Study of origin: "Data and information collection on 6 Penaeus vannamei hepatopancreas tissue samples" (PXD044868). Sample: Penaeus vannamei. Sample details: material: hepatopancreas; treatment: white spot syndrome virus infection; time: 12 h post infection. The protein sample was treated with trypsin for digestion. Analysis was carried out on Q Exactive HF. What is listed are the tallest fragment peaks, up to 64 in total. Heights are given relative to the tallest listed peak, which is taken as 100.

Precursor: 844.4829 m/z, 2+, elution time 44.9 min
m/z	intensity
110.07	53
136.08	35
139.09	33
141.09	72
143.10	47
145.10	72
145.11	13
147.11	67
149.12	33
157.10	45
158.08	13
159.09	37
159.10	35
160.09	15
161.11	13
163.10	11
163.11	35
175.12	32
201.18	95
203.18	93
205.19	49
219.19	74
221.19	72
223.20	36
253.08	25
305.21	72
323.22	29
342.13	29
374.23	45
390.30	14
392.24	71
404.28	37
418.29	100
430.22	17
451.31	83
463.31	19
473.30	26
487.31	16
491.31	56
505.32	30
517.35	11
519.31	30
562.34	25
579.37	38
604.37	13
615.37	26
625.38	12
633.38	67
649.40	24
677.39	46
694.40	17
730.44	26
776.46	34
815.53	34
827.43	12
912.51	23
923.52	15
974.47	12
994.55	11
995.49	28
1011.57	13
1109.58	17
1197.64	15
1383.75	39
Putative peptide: [+304.2054]-SVWVFADQK[+304.2054]
Chance of being right: 99%
Mods: an iTRAQ 8-plex tag on the N-terminus and an iTRAQ 8-plex tag on K9; Elemental formula: C65[13C]14H122N18[15N]2O20; Theoretical neutral mass: 1686.9555 Da; Precursor mass error: -2.5 ppm; Cleavages seen: 8 of 8; Observed mass: 1686.951 Da
Assignments: [(159.09, "imm. W"), (305.21, "cleaved tag"), (392.24, "b1+"), (451.31, "y1+"), (463.31, "a2+"), (473.30, "b2-H2O+"), (491.31, "b2+"), (562.34, "y2-NH3+"), (579.37, "y2+"), (649.40, "a3+"), (677.39, "b3+"), (694.40, "y3+"), (776.46, "b4+"), (912.51, "y5+"), (923.52, "b5+"), (994.55, "b6+"), (1011.57, "y6+"), (1109.58, "b7+"), (1197.64, "y7+")]